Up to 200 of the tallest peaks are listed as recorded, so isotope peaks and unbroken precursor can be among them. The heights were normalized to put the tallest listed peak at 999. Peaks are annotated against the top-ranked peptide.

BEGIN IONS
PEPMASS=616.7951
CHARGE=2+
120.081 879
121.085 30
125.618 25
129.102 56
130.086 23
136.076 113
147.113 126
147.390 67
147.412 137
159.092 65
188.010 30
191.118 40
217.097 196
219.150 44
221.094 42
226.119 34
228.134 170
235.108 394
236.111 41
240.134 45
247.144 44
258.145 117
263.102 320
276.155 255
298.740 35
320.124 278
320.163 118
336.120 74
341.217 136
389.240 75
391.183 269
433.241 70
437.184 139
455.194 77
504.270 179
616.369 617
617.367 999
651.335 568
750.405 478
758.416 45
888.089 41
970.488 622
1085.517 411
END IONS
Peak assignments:
147.113 → y1
276.155 → y2
391.183 → y3
504.270 → y4
651.335 → y5
750.405 → y6
970.488 → y8
1085.517 → y9
263.102 → b2
320.124 → b3
129.102 → y1-18
130.086 → y1-17
258.145 → y2-18
235.108 → a2
219.150 → VF-28 internal
221.094 → GY internal
247.144 → VF internal
320.163 → GYV internal
336.120 → DGY internal
120.081 → imm. F
136.076 → imm. Y
121.085 → imm. F 13C
236.111 → a2 13C
Leading candidate: FDGYVFLDEK (confidence 99%)
PTMs: none
Molecular formula: C59H81N11O18
Calculated monoisotopic mass: 1231.5761 Da
Precursor mass error: -0.4 ppm
Matched intensity: 64%
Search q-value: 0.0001
Neutral mass: 1231.576 Da
Stretches of unproven order: none

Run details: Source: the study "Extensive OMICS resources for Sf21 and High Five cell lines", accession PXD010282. Species in the dataset: Spodoptera frugiperda and Trichoplusia ni. Conditions of this sample: strain: High Five; material: cells; extract: tryptic peptides, high pH reversed-phase prefractionated; method: MaxQuant Andromeda peak list, HCD FTMS. Proteins were digested with trypsin. Fragment m/z values are singly charged equivalents where a charge could be assigned, and as recorded otherwise.